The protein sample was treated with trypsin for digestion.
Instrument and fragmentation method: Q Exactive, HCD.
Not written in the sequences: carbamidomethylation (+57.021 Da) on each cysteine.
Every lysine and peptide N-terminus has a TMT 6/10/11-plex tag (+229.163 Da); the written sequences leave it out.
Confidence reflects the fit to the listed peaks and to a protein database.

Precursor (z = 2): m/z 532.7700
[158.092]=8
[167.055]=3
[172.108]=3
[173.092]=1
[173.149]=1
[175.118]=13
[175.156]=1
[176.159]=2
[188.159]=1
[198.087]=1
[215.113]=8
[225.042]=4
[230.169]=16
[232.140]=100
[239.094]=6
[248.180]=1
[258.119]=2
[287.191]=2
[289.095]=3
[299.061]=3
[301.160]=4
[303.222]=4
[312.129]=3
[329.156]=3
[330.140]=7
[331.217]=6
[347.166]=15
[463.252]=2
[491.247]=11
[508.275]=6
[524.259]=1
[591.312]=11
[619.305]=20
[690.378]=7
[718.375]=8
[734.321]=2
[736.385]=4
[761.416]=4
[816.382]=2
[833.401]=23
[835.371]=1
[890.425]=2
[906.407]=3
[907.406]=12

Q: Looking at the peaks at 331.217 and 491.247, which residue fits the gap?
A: Between the peaks lies a gap of 160.030, matching cysteine (C) with carbamidomethylation, for which the residue mass is 160.031.

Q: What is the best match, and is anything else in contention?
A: TCQVN[+0.9840]GR (confidence 99%)

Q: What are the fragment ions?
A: 158.09: y1-17, 175.12: y1, 215.11: y2-17, 230.17: tag ion, 232.14: y2, 289.10: int. CQ, 303.22: a1, 329.16: y3-18, 330.14: y3-17, 331.22: b1, 347.17: y3, 463.25: a2, 491.25: b2, 524.26: precursor-17^2, 591.31: a3, 619.31: b3, 690.38: a4, 718.38: b4, 734.32: y6, 833.40: b5, 890.43: b6

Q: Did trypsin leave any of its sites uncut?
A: It has none.

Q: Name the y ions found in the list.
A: y1, y2, y3 and y6.

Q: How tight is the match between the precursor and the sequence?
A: The calculated m/z comes out at 532.7714, for an error of -2.7 ppm.

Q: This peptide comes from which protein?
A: Complement factor B (CFB, P00751), residues 144 to 150.